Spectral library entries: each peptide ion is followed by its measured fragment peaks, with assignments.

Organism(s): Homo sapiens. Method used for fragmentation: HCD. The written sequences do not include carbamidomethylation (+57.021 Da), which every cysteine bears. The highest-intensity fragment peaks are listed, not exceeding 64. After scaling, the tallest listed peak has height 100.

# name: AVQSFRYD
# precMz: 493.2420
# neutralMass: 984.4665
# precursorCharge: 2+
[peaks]
115.284 2
120.081 10 [immonium F]
126.946 1
129.103 11
134.045 10 [y1]
136.076 22 [immonium Y]
143.108 5
143.118 100 [a2]
147.113 2
150.710 2
152.631 2
157.134 4
171.113 48 [b2]
216.099 4 [int QS]
228.135 3 [int VQ]
247.105 2
254.146 3
279.100 3 [y2-H2O]
282.937 2
297.110 17 [y2]
299.172 6 [b3]
391.208 4 [int SFR]
399.181 10 [y6-H2O(2+)]
420.733 3
439.809 4
453.210 15 [y3]
457.820 38
475.830 62
479.981 4
481.192 3
502.242 29
600.281 33 [y4]
665.304 13
682.330 4
687.312 75 [y5]
797.359 16 [y6-H2O]
798.344 25 [y6-NH3]
815.373 58 [y6]
940.283 4
985.321 4
END
How sure: secure, 99%

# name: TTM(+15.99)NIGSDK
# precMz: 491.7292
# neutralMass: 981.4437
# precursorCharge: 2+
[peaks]
112.076 2
118.935 2
119.459 2
125.629 2
129.102 17 [y1-H2O]
130.087 37 [y1-NH3]
130.094 3
147.113 17 [y1]
151.063 2
157.085 3
157.097 23
175.108 56 [a2]
185.092 8 [b2-H2O]
191.108 3
192.797 3
203.103 43 [b2]
214.053 4
249.092 4 [int TM(+15.99)]
262.086 5 [int M(+15.99)N]
262.139 16 [y2]
268.130 4
327.989 4
345.128 4
349.170 6 [y3]
382.169 7 [y7-NH3(2+)]
388.184 7 [y4-H2O]
390.682 20 [y7(2+)]
400.204 5
402.137 4
406.195 78 [y4]
409.205 7 [y8-CH4SO(2+)]
420.993 5
428.712 22
441.201 27 [y8(2+)]
451.221 4
453.266 8
460.710 54
464.178 5 [b4]
473.717 5
482.724 24 [parent-H2O(2+)]
519.278 24 [y5]
616.300 6 [y6-NH3]
633.320 65 [y6]
716.358 59 [y7-CH4SO]
780.355 100 [y7]
881.400 7 [y8]
END
How sure: secure, 99%

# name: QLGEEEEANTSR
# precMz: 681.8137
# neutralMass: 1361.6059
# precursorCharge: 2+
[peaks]
111.352 1
145.612 1
146.699 1
159.078 1 [int GE-CO]
170.046 3
175.120 2 [y1]
183.018 1
187.073 28 [int GE]
194.285 1
196.146 8
197.131 15
209.147 1
214.157 29 [a2]
224.141 7 [b2-H2O]
225.045 3
225.126 8 [b2-NH3]
239.097 8
241.084 2 [int EE-H2O]
242.152 15 [b2]
259.095 8 [int EE]
262.152 2 [y2]
298.106 4 [int GEE-H2O]
299.063 2
313.028 2
316.117 8 [int GEE]
363.204 3 [y3]
370.128 3
383.197 3
402.838 2
410.206 3 [b4-H2O]
411.191 3 [b4-NH3]
460.215 2 [y4-NH3]
477.244 13 [y4]
540.236 3 [b5-NH3]
548.284 28 [y5]
576.267 2
663.792 2
664.305 3
672.811 100 [parent-H2O(2+)]
677.327 27 [y6]
678.954 2
788.365 4 [y7-H2O]
806.370 32 [y7]
905.603 2
917.400 8 [y8-H2O]
935.414 31 [y8]
1055.639 2
1064.466 3 [y9]
1104.457 3 [y10-NH3]
1121.478 63 [y10]
1235.597 2
1239.374 2
END
How sure: secure, 99%

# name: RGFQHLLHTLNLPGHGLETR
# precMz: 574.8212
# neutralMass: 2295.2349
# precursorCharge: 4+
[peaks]
110.072 93 [immonium H]
120.082 7 [immonium F]
129.103 17
136.077 20
175.120 19 [y1]
215.140 12 [int TL]
239.115 7 [int HT]
249.161 6
251.152 7 [int HL]
276.169 39 [y2]
299.666 13
313.664 56 [b5(2+)]
316.132 10
329.185 6 [int TLN]
356.207 12
356.692 49 [y6(2+)]
370.206 54 [b6(2+)]
405.212 6 [y3]
417.747 14 [b7-H2O(2+)]
426.744 15 [b7(2+)]
433.731 52 [y8(2+)]
439.913 18 [b11(3+)]
476.260 13
481.285 21
482.267 23 [y13(3+)]
482.595 18
489.259 39 [b4]
495.281 31 [b8(2+)]
518.294 7 [y4]
523.298 6
536.797 27 [b9-H2O(2+)]
545.803 22 [b9(2+)]
559.318 6
565.318 35
570.319 31 [parent-H2O(4+)]
570.568 30 [parent-NH3(4+)]
579.334 16
593.337 6 [b10-H2O(2+)]
598.324 11 [a5]
602.345 19 [b10(2+)]
626.320 59 [b5]
645.366 7 [y12-H2O(2+)]
645.866 12
650.364 25 [b11-H2O(2+)]
654.357 15 [y12(2+)]
659.366 100 [b11(2+)]
701.914 12
706.391 63
711.407 17 [a6]
712.388 15 [y6]
713.886 14 [y13-H2O(2+)]
714.385 16 [y13-NH3(2+)]
715.911 45 [b12(2+)]
722.882 25 [y13(2+)]
739.409 24 [b6]
769.399 33 [y7]
779.436 11 [y14(2+)]
784.424 6 [b14-NH3(2+)]
792.943 20 [b14(2+)]
824.495 22 [a7]
834.486 7 [b7-H2O]
852.488 42 [b7]
866.453 80 [y8]
1206.664 6 [y11]
END
How sure: secure, 99%

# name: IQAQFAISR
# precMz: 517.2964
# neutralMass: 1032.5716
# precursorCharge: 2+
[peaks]
110.072 2
120.082 34 [immonium F]
129.103 6
131.119 16
136.076 2
147.114 1
155.082 1
158.093 1 [y1-NH3]
172.109 1 [int QA-CO]
175.120 10 [y1]
182.093 2
183.078 2
183.113 1
200.104 6 [int QA]
200.141 2
208.098 4
214.156 2 [a2]
219.115 1 [int FA]
219.150 45
225.124 10 [b2-NH3]
228.136 2
242.151 23 [b2]
245.126 3 [y2-NH3]
246.157 4
247.145 11
251.152 1
262.153 7 [y2]
311.136 5
313.188 6 [b3]
327.205 3
328.163 1 [int QAQ]
330.214 1
345.226 10
347.173 4 [int AQF]
352.201 2 [y6-H2O(2+)]
358.207 1 [y3-NH3]
361.188 6
375.237 6 [y3]
418.210 4 [int AQFA]
443.233 2
446.275 13 [y4]
451.748 14 [y8-H2O(2+)]
458.210 2
458.310 11
499.777 1
529.240 2
555.328 6
572.354 88
576.318 1 [y5-NH3]
583.322 2
593.343 24 [y5]
607.224 2
654.398 2
671.423 12
682.392 2
703.391 2 [y6-H2O]
704.376 4 [y6-NH3]
721.403 21 [y6]
757.403 1
774.432 2 [y7-H2O]
775.417 3 [y7-NH3]
792.440 100 [y7]
903.473 12 [y8-NH3]
920.499 11 [y8]
END
How sure: secure, 99%